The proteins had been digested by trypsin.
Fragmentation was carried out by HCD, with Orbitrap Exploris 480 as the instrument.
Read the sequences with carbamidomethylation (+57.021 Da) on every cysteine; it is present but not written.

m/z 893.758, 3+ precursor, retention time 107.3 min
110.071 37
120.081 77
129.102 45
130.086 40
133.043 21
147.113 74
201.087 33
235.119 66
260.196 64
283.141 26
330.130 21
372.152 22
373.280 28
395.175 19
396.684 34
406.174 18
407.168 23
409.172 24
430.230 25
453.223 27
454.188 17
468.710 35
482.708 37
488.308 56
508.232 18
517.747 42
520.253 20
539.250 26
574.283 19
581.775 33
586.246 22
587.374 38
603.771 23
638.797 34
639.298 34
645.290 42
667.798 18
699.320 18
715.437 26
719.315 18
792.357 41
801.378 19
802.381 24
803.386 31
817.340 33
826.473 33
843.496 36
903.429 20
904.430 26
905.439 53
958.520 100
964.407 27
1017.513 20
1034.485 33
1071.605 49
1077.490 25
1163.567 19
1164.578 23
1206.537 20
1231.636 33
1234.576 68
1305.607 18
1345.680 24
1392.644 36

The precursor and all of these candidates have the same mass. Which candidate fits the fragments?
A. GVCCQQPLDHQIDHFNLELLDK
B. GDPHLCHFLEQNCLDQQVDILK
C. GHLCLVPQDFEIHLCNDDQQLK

The answer is B, GDPHLCHFLEQNCLDQQVDILK. Matched b and y ions: 2 for A, 22 for B and 2 for C.

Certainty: 0.99
Annotated peaks: 958.520 (y8); 120.081 (Imm-F); 147.113 (y1); 235.119 (int. PH); 260.196 (y2); 488.308 (y4); 1071.605 (y9); 129.102 (y1-H2O); 645.290 (int. PHLCH); 792.357 (int. PHLCHF); 130.086 (y1-NH3); 587.374 (y5); 482.708 (b8 2+); 110.071 (Imm-H); 843.496 (y7); 826.473 (y7-NH3); 817.340 (b7); 1231.636 (y10); 373.280 (y3); 964.407 (b8); 539.250 (b9 2+); 715.437 (y6); 1077.490 (b9); 409.172 (b7 2+); 1345.680 (y11); 603.771 (b10 2+); 407.168 (b4); 372.152 (int. EQN); 133.043 (Imm-C(cam)); 1206.537 (b10); 520.253 (b5); 667.798 (b11 2+); 508.232 (int. PHLC)
Probably co-isolated: GPQISAPSMDFNLEGPK/2 at m/z 894.43, with 283.141 (b3); 430.230 (y4); 1234.576 (y11); 1305.607 (y12); 1392.644 (y13)